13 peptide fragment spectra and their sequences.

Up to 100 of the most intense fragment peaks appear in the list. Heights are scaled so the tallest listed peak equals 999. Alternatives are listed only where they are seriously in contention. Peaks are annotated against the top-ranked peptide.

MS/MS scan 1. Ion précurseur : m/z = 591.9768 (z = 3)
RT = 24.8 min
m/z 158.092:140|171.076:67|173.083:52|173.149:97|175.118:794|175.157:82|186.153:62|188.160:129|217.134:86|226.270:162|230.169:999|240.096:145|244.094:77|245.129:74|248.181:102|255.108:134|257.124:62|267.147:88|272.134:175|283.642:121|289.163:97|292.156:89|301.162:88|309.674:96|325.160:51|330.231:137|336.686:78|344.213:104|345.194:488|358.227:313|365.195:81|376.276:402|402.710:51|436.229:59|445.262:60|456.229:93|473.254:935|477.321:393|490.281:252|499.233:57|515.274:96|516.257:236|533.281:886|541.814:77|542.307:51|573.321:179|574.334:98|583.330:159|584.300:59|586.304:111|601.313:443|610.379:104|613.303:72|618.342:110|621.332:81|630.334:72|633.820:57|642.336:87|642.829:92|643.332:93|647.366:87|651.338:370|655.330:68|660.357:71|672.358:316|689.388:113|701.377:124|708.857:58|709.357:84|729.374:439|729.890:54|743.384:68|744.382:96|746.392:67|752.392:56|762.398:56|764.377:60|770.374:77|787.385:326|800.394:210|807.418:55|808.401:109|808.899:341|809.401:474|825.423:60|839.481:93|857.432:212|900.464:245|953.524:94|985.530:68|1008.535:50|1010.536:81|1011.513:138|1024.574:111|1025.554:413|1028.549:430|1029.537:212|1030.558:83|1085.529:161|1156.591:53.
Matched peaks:
* 158.092 = y1-NH3
* 175.118 = y1
* 217.134 = internal PF-CO
* 230.169 = whole tag
* 244.094 = internal DQ
* 245.129 = internal PF
* 257.124 = internal QQ
* 267.147 = y4(2+)
* 272.134 = y2-NH3
* 289.163 = y2
* 330.231 = a1
* 336.686 = y5-NH3(2+)
* 345.194 = y5(2+)
* 358.227 = b1
* 402.710 = y6(2+)
* 436.229 = y3
* 445.262 = a2
* 456.229 = b2-NH3
* 473.254 = b2
* 515.274 = y4-H2O
* 516.257 = y4-NH3
* 533.281 = y4
* 573.321 = a3
* 586.304 = parent-NH3(3+)
* 601.313 = b3
* 621.332 = b8(2+)
* 642.336 = y10-H2O(2+)
* 642.829 = y10-NH3(2+)
* 643.332 = y10-NH3(2+) M+1
* 651.338 = y10(2+)
* 672.358 = y5-NH3
* 689.388 = y5
* 701.377 = a4
* 708.857 = y11(2+)
* 709.357 = y11(2+) M+1
* 729.374 = b4
* 743.384 = b10(2+)
* 787.385 = y6-NH3
* 800.394 = b11(2+)
* 857.432 = b5
* 900.464 = y7-NH3
* 1085.529 = b7
* 1156.591 = y9-NH3
Best match: (tmt)-QDQQQLDRPFNR
Conf.: 0.99
Could also be: -
Modified residues: a TMT 6/10/11-plex tag on the N-terminus

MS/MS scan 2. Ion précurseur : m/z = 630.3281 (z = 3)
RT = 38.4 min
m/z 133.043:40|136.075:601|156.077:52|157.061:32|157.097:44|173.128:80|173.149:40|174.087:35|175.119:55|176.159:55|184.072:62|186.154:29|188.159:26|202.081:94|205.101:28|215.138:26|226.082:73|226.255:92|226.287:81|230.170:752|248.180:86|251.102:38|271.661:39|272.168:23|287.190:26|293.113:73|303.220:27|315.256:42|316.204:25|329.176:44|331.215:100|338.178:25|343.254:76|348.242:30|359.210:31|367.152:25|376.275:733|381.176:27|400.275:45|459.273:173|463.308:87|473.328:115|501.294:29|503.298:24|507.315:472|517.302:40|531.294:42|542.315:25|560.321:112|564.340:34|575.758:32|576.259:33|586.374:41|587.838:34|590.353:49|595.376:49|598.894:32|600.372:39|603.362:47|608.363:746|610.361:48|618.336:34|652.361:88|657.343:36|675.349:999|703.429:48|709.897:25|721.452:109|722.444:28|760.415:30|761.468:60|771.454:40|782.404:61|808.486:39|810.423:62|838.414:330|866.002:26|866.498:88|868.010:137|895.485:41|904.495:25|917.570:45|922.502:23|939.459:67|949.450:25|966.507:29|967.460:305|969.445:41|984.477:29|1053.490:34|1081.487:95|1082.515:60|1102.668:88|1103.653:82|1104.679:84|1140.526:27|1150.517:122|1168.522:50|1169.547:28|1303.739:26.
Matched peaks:
* 136.075 = imm Y
* 174.087 = internal NS-CO
* 184.072 = internal NS-H2O
* 202.081 = internal NS
* 215.138 = internal LT
* 230.170 = whole tag
* 293.113 = internal YE
* 303.220 = a1
* 331.215 = b1
* 376.275 = y1
* 459.273 = b2
* 507.315 = y2
* 542.315 = b3-H2O
* 560.321 = b3
* 590.353 = y3-H2O
* 608.363 = y3
* 657.343 = b4-H2O
* 675.349 = b4
* 703.429 = y4-H2O
* 721.452 = y4
* 808.486 = y5
* 810.423 = a5
* 838.414 = b5
* 904.495 = y6-H2O
* 939.459 = a6
* 949.450 = b6-H2O
* 967.460 = b6
* 1081.487 = b7
* 1150.517 = b8-H2O
* 1168.522 = b8
Best match: (tmt)-TQTDYENSLTMK(tmt)
Conf.: 0.99
Could also be: -
Modified residues: a TMT 6/10/11-plex tag on the N-terminus and a TMT 6/10/11-plex tag on K12

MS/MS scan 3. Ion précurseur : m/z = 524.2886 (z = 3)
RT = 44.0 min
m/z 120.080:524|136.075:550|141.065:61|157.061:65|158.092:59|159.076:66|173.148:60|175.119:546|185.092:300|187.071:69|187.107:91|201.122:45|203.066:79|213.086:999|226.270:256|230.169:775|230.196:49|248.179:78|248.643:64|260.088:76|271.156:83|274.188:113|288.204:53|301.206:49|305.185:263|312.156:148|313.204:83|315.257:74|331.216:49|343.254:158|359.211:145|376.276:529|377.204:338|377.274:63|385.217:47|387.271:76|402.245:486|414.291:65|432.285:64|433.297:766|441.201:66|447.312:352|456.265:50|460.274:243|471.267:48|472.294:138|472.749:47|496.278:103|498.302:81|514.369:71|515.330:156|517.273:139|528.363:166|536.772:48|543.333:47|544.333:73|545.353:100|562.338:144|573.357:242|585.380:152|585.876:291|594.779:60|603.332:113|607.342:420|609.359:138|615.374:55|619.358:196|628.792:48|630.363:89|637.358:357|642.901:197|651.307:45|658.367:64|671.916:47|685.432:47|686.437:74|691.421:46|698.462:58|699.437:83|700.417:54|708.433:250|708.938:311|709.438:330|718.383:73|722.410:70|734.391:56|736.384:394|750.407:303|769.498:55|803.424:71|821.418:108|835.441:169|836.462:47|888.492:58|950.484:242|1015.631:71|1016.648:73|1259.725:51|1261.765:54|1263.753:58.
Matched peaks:
* 120.080 = imm F
* 230.169 = whole tag
* 260.088 = internal SDG
* 376.276 = y1
* 377.204 = b1
* 433.297 = y2
* 460.274 = b2-CH4SO
* 496.278 = a2
* 544.333 = y3-H2O
* 562.338 = y3
* 573.357 = b3-CH4SO
* 609.359 = a3
* 619.358 = y4
* 637.358 = b3
* 734.391 = y5
* 821.418 = y6
Best match: (tmt)-M(ox)FILSDGEGK(tmt)
Conf.: 0.99
Could also be: -
Modified residues: a TMT 6/10/11-plex tag on the N-terminus, oxidation on M1 and a TMT 6/10/11-plex tag on K10

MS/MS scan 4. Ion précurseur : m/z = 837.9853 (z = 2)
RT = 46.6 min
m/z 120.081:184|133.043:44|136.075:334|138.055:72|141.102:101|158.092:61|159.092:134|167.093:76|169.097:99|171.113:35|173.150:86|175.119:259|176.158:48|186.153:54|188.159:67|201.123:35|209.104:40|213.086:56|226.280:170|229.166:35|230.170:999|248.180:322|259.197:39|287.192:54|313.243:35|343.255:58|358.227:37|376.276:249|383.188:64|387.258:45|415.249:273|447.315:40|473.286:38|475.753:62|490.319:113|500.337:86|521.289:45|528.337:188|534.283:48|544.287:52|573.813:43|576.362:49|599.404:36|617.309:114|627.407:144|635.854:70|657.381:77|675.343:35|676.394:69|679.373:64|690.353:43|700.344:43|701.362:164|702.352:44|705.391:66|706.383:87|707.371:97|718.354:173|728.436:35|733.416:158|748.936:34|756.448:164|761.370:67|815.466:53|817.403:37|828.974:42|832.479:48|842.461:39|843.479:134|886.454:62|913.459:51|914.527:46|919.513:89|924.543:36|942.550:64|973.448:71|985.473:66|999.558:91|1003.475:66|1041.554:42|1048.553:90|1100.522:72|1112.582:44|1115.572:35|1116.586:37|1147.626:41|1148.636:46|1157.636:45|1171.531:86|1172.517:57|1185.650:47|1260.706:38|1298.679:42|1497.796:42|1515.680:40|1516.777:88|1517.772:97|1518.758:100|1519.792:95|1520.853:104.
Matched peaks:
* 159.092 = imm W
* 230.170 = whole tag
* 259.197 = a1
* 287.192 = b1
* 376.276 = y1
* 387.258 = a2
* 415.249 = b2
* 473.286 = y2-NH3
* 490.319 = y2
* 500.337 = a3
* 528.337 = b3
* 599.404 = a4
* 627.407 = b4
* 676.394 = y3
* 733.416 = y4
* 756.448 = b5
* 815.466 = y5-NH3
* 828.974 = parent-H2O(2+)
* 832.479 = y5
* 843.479 = b6
* 919.513 = y6
* 924.543 = b7-H2O
* 942.550 = b7
* 999.558 = b8
* 1048.553 = y7
* 1147.626 = y8
* 1148.636 = y8 M+1
* 1185.650 = b9
* 1260.706 = y9
Best match: (tmt)-GQLVESVGWNK(tmt)
Conf.: 0.99
Could also be: -
Modified residues: a TMT 6/10/11-plex tag on the N-terminus and a TMT 6/10/11-plex tag on K11

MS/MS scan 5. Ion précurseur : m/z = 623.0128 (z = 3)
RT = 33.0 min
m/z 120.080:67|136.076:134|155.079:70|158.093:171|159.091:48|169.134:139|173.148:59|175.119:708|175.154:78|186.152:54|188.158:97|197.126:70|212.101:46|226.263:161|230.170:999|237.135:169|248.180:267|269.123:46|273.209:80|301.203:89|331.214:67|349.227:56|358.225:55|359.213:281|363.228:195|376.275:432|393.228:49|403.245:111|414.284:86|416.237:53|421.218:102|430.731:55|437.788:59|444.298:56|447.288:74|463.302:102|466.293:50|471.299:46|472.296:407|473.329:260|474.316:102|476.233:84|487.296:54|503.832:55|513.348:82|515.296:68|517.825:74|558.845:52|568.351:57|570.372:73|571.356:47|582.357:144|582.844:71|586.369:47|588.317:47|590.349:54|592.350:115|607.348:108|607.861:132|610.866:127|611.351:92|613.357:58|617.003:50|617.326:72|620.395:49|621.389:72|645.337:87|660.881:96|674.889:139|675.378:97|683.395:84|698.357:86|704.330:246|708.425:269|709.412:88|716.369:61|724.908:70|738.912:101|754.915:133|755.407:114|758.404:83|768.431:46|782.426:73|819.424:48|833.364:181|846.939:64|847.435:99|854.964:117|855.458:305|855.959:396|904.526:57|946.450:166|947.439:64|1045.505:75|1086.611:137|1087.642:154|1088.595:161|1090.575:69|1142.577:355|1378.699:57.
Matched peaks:
* 158.093 = y1-NH3
* 175.119 = y1
* 230.170 = whole tag
* 331.214 = a1
* 359.213 = b1
* 363.228 = b4(2+)
* 403.245 = b5-NH3(2+)
* 444.298 = a2
* 472.296 = b2
* 517.825 = b7(2+)
* 582.357 = b8(2+)
* 610.866 = b9(2+)
* 617.003 = parent-H2O(3+)
* 617.326 = parent-NH3(3+)
* 674.889 = b10(2+)
* 698.357 = y12(2+)
* 704.330 = y6
* 708.425 = b4-NH3
* 738.912 = b11(2+)
* 754.915 = y13(2+)
* 782.426 = b12(2+)
* 833.364 = y7
* 946.450 = y8
* 1142.577 = y10
* 1378.699 = y12-NH3
Best match: (tmt)-ELPRPVLEGQQSER
Conf.: 0.99
Could also be: -
Modified residues: a TMT 6/10/11-plex tag on the N-terminus

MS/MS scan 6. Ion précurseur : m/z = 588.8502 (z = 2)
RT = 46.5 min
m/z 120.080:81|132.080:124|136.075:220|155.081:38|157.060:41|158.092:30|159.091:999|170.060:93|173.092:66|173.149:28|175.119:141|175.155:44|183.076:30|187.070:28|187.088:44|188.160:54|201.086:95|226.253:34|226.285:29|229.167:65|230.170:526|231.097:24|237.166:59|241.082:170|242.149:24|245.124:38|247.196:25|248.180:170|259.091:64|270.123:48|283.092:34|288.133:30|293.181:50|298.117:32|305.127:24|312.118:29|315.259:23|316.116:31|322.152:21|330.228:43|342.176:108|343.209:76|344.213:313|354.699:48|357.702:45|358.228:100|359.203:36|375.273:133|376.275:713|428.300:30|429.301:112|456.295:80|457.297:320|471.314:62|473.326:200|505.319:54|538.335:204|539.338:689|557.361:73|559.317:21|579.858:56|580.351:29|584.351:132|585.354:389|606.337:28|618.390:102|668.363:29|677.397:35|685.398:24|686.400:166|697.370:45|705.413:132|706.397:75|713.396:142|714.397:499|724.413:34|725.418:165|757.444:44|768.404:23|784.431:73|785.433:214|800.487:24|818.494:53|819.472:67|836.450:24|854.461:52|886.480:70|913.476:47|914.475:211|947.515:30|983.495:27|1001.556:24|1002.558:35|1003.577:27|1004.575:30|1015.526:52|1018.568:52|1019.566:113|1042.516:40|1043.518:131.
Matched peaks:
* 120.080 = imm F
* 158.092 = y1-NH3
* 175.119 = y1
* 230.170 = whole tag
* 245.124 = y2-NH3
* 342.176 = y3-NH3
* 358.228 = b1
* 359.203 = y3
* 471.314 = b2
* 559.317 = y5
* 705.413 = b4
* 800.487 = b5-H2O
* 818.494 = b5
* 819.472 = y7
Best match: (tmt)-QLFSLPSR
Conf.: 0.90
Could also be: -
Modified residues: a TMT 6/10/11-plex tag on the N-terminus

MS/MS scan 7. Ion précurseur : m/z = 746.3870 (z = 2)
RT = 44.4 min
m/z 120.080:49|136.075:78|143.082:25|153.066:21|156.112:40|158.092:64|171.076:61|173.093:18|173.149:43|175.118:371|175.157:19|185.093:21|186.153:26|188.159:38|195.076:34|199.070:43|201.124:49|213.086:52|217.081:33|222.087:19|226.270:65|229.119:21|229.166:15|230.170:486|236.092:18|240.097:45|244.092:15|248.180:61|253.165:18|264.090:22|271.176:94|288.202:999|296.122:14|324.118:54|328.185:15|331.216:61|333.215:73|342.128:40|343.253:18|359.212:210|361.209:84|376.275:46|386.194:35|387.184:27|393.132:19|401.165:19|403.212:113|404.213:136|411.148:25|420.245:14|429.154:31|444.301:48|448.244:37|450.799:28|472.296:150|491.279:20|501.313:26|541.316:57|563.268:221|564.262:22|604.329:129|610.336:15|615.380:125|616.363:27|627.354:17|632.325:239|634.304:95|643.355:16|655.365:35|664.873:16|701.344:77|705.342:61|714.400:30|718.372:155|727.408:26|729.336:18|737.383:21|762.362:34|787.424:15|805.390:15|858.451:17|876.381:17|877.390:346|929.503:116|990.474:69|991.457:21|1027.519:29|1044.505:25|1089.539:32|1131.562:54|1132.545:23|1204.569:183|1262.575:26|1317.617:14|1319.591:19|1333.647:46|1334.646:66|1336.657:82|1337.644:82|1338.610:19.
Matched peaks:
* 143.082 = internal AA
* 158.092 = y1-NH3
* 175.118 = y1
* 201.124 = internal DI-CO
* 229.119 = internal DI
* 230.170 = whole tag
* 244.092 = internal AGD
* 271.176 = y2-NH3
* 288.202 = y2
* 328.185 = internal DIV
* 333.215 = a1
* 361.209 = b1
* 420.245 = a2
* 448.244 = b2
* 563.268 = b3
* 615.380 = y5
* 634.304 = b4
* 705.342 = b5
* 737.383 = parent-H2O(2+)
* 762.362 = b6
* 787.424 = y7
* 877.390 = b7
* 929.503 = y9
* 990.474 = b8
* 1089.539 = b9
* 1131.562 = y11
* 1204.569 = b10
Best match: (tmt)-MSDAAGDIVDIR
Conf.: 0.99
Could also be: -
Modified residues: a TMT 6/10/11-plex tag on the N-terminus

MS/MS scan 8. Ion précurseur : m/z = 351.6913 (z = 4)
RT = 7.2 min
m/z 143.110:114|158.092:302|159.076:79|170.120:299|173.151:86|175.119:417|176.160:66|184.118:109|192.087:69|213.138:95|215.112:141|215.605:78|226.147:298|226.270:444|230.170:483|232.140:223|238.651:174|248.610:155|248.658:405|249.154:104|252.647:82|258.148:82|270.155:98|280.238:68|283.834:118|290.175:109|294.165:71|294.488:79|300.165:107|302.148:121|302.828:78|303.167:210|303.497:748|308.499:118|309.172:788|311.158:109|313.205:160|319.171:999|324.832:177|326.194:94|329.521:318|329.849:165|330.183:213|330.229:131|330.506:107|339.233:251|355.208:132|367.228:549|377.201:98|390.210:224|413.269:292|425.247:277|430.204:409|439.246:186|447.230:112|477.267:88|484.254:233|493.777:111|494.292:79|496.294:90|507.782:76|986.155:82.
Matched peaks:
* 158.092 = y1-NH3
* 175.119 = y1
* 215.112 = y2-NH3
* 230.170 = whole tag
* 232.140 = y2
* 302.148 = y3-NH3
* 319.171 = y3
* 326.194 = b4(2+)
* 390.210 = y4
* 439.246 = b6(2+)
Best match: (tmt)-GAHRPEHASGR
Conf.: 0.99
Could also be: -
Modified residues: a TMT 6/10/11-plex tag on the N-terminus

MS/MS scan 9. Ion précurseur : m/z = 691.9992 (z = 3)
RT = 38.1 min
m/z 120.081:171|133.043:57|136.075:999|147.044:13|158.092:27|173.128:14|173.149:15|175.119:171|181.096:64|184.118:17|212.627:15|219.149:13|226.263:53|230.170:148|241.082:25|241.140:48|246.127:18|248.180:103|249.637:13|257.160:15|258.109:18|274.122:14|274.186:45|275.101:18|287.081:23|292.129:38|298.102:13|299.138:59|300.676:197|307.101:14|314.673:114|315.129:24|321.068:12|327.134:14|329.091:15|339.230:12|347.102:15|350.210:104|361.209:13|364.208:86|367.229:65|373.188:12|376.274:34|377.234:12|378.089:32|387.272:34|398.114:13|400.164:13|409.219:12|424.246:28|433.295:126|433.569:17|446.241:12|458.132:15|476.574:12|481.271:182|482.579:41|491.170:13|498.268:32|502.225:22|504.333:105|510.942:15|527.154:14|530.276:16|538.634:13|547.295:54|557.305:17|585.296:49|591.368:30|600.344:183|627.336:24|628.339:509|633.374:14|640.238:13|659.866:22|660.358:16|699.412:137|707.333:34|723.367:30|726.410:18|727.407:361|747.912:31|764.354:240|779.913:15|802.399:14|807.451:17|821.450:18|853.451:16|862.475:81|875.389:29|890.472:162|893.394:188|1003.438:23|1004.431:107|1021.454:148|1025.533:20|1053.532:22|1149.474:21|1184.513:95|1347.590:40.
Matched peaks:
* 120.081 = imm F
* 133.043 = imm C(cam)
* 136.075 = imm Y
* 158.092 = y1-NH3
* 175.119 = y1
* 184.118 = b1(2+)
* 212.627 = b2(2+)
* 230.170 = whole tag
* 241.140 = b3(2+)
* 246.127 = internal C(cam)L-CO
* 257.160 = y2-NH3
* 258.109 = internal QE
* 274.122 = internal C(cam)L
* 274.186 = y2
* 292.129 = internal YQ
* 299.138 = internal YY-CO
* 314.673 = b4(2+)
* 315.129 = internal QEG
* 321.068 = internal C(cam)C(cam)
* 327.134 = internal YY
* 329.091 = internal EGC(cam)-H2O
* 339.230 = a1
* 347.102 = internal EGC(cam)
* 364.208 = b5(2+)
* 367.229 = b1
* 373.188 = internal C(cam)LV
* 378.089 = internal GC(cam)C(cam)
* 387.272 = y3
* 424.246 = b2
* 481.271 = b3
* 491.170 = internal GC(cam)C(cam)L
* 502.225 = y8-H2O(2+)
* 530.276 = y4-NH3
* 547.295 = y4
* 600.344 = a4
* 628.339 = b4
* 699.412 = a5
* 707.333 = y5
* 727.407 = b5
* 764.354 = y6
* 862.475 = a6
* 875.389 = y7-H2O
* 890.472 = b6
* 893.394 = y7
* 1003.438 = y8-H2O
* 1004.431 = y8-NH3
* 1021.454 = y8
* 1025.533 = a7
* 1053.532 = b7
* 1184.513 = y9
* 1347.590 = y10
Best match: (tmt)-HGGFVYYQEGC(cam)C(cam)LVR
Conf.: 0.99
Could also be: -
Modified residues: a TMT 6/10/11-plex tag on the N-terminus, carbamidomethylation on C11 and carbamidomethylation on C12

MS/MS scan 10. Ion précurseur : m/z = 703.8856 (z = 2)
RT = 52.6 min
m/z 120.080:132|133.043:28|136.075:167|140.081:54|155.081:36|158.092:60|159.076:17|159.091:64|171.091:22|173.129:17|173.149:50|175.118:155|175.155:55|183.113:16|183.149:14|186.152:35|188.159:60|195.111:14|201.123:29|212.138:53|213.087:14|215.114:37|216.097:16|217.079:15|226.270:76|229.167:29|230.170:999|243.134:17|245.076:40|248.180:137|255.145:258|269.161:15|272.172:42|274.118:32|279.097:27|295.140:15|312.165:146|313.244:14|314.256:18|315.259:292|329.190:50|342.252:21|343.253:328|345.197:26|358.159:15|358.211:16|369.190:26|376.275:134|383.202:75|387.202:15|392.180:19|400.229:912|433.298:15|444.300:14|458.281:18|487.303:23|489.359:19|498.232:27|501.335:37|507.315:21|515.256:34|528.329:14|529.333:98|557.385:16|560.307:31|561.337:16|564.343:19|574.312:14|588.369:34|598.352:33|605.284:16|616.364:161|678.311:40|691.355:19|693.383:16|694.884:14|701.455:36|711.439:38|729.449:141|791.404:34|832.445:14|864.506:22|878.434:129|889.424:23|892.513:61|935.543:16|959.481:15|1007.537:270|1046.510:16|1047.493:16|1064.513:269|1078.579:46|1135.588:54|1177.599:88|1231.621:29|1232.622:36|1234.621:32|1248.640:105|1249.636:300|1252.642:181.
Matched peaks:
* 136.075 = imm Y
* 155.081 = internal GP
* 158.092 = y1-NH3
* 159.091 = imm W
* 173.129 = internal SL-CO
* 175.118 = y1
* 183.113 = internal SL-H2O
* 201.123 = internal SL
* 230.170 = whole tag
* 255.145 = y2-NH3
* 272.172 = y2
* 274.118 = internal WS
* 279.097 = internal YD
* 312.165 = y3-NH3
* 315.259 = a1
* 329.190 = y3
* 343.253 = b1
* 383.202 = y4-NH3
* 387.202 = y7-H2O(2+)
* 392.180 = internal LYD
* 400.229 = y4
* 498.232 = y5-NH3
* 501.335 = a2
* 515.256 = y5
* 529.333 = b2
* 588.369 = a3
* 598.352 = b3-H2O
* 616.364 = b3
* 678.311 = y6
* 694.884 = parent-H2O(2+)
* 701.455 = a4
* 711.439 = b4-H2O
* 729.449 = b4
* 791.404 = y7
* 878.434 = y8
* 892.513 = b5
* 1007.537 = b6
* 1046.510 = y9-H2O
* 1047.493 = y9-NH3
* 1064.513 = y9
* 1078.579 = b7
* 1135.588 = b8
Best match: (tmt)-IWSLYDAGPR
Conf.: 0.99
Could also be: -
Modified residues: a TMT 6/10/11-plex tag on the N-terminus

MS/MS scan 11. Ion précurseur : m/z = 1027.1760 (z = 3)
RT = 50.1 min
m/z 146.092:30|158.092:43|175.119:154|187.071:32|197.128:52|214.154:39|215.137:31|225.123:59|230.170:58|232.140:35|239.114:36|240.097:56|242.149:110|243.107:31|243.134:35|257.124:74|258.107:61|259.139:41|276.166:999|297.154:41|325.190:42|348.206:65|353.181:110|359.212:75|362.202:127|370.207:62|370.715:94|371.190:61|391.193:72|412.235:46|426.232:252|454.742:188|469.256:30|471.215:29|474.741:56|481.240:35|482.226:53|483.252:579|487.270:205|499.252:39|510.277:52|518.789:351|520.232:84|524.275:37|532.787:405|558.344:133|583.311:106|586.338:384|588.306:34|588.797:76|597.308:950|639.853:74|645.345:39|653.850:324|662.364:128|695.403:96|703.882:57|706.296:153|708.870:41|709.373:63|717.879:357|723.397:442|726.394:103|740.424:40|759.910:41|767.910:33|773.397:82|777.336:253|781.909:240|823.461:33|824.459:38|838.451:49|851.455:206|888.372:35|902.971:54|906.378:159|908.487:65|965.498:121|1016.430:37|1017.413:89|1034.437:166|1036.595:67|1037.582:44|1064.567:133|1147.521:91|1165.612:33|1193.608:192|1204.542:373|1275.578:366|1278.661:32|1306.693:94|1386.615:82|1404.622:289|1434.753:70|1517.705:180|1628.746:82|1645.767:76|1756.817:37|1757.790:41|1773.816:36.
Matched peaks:
* 158.092 = y1-NH3
* 175.119 = y1
* 187.071 = internal GE
* 214.154 = internal LQ-CO
* 215.137 = internal EL-CO
* 225.123 = internal EL-H2O
* 230.170 = whole tag
* 240.097 = internal QE-H2O
* 242.149 = internal LQ
* 243.107 = internal QGG
* 243.134 = internal EL
* 257.124 = internal QQ
* 258.107 = internal QE
* 259.139 = y2-NH3
* 276.166 = y2
* 353.181 = internal ELQ-H2O
* 359.212 = b1
* 362.202 = b4(2+)
* 370.207 = internal LQQ
* 371.190 = internal ELQ
* 391.193 = y3
* 426.232 = b5(2+)
* 454.742 = b6(2+)
* 469.256 = b2-H2O
* 474.741 = b7-NH3(2+)
* 483.252 = b7(2+)
* 487.270 = b2
* 499.252 = internal ELQQ
* 520.232 = y4
* 524.275 = b8-NH3(2+)
* 532.787 = b8(2+)
* 558.344 = a3
* 586.338 = b3
* 588.306 = b9-H2O(2+)
* 588.797 = b9-NH3(2+)
* 597.308 = b9(2+)
* 653.850 = b10(2+)
* 695.403 = a4
* 706.296 = y6
* 708.870 = b11-H2O(2+)
* 709.373 = b11-H2O(2+) M+1
* 717.879 = b11(2+)
* 723.397 = b4
* 773.397 = b12-NH3(2+)
* 777.336 = y7
* 781.909 = b12(2+)
* 823.461 = a5
* 838.451 = b13(2+)
* 851.455 = b5
* 888.372 = y8-H2O
* 902.971 = b14(2+)
* 906.378 = y8
* 965.498 = b7
* 1016.430 = y9-H2O
* 1017.413 = y9-NH3
* 1034.437 = y9
* 1064.567 = b8
* 1147.521 = y10
* 1165.612 = a9
* 1193.608 = b9
* 1204.542 = y11
* 1275.578 = y12
* 1306.693 = b10
* 1386.615 = y13-H2O
* 1404.622 = y13
* 1434.753 = b11
* 1517.705 = y14
* 1628.746 = y15-NH3
* 1645.767 = y15
* 1773.816 = y16
Best match: (tmt)-EQVHQGGVELQQLEAGLQEAGEEDTR
Conf.: 0.99
Could also be: -
Modified residues: a TMT 6/10/11-plex tag on the N-terminus

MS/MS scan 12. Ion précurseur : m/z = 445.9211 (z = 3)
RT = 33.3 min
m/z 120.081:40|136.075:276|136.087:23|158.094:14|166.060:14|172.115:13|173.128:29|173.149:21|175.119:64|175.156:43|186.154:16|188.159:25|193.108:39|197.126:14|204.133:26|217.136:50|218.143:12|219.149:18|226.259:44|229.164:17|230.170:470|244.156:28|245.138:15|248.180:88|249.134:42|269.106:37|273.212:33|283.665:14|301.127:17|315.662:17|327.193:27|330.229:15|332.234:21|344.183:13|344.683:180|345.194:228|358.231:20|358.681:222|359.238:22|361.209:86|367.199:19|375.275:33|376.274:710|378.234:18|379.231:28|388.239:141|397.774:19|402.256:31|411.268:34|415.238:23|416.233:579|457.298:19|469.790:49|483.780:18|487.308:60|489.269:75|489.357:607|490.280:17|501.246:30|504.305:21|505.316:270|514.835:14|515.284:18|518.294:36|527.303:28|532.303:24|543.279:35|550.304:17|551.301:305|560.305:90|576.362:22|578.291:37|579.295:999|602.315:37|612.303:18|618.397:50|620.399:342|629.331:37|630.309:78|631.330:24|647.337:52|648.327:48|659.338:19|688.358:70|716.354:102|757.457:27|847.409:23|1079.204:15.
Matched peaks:
* 136.075 = imm Y
* 230.170 = whole tag
* 269.106 = internal HM
* 301.127 = internal YH
* 345.194 = b1
* 358.681 = b4(2+)
* 376.274 = y1
* 379.231 = y4(2+)
* 388.239 = a2
* 416.233 = b2
* 489.357 = y2
* 551.301 = a3
* 579.295 = b3
* 620.399 = y3
* 688.358 = a4
* 716.354 = b4
* 757.457 = y4
Best match: (tmt)-DAYHMLK(tmt)
Conf.: 0.99
Could also be: -
Modified residues: a TMT 6/10/11-plex tag on the N-terminus and a TMT 6/10/11-plex tag on K7

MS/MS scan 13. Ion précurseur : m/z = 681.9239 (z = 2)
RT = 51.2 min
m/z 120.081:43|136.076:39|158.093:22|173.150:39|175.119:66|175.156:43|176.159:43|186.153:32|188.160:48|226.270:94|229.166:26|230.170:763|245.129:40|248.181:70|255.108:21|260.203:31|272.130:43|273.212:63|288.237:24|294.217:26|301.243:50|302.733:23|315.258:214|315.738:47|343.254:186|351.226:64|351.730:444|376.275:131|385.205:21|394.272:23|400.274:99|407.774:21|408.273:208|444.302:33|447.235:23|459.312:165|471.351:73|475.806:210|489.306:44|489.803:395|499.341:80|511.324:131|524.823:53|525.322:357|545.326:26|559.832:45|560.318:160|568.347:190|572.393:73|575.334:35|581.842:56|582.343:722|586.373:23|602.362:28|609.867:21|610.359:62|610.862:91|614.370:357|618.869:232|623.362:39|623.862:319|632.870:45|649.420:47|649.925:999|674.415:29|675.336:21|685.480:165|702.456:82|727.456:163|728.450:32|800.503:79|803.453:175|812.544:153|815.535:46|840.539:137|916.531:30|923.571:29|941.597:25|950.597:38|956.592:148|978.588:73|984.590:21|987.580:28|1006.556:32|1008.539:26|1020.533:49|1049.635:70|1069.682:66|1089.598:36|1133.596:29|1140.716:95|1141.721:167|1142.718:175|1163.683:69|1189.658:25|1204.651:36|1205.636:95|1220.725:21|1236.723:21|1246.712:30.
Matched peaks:
* 230.170 = whole tag
* 315.258 = a1
* 343.254 = b1
* 376.275 = y1
* 400.274 = b2
* 459.312 = y2-CH4SO
* 471.351 = a3
* 499.341 = b3
* 572.393 = y3-CH4SO
* 586.373 = a4
* 614.370 = b4
* 649.925 = parent-CH4SO(2+)
* 685.480 = y4-CH4SO
* 727.456 = b5
* 800.503 = y5-CH4SO
* 812.544 = a6
* 840.539 = b6
* 923.571 = b7-CH4SO
* 956.592 = y7-CH4SO
* 987.580 = b7
Best match: (tmt)-IGVDLIM(ox)K(tmt)
Conf.: 0.90
Could also be: -
Modified residues: a TMT 6/10/11-plex tag on the N-terminus, oxidation on M7 and a TMT 6/10/11-plex tag on K8

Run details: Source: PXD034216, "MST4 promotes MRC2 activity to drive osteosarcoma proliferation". The biological material was derived from Homo sapiens. Sample details: strain: SaOS-2; material: osteosarcoma cells; tmt mix: MST4 overexpression and empty vector control, three replicates each. The proteins underwent trypsin digestion. The instrument was Orbitrap Fusion, and the fragmentation method was HCD.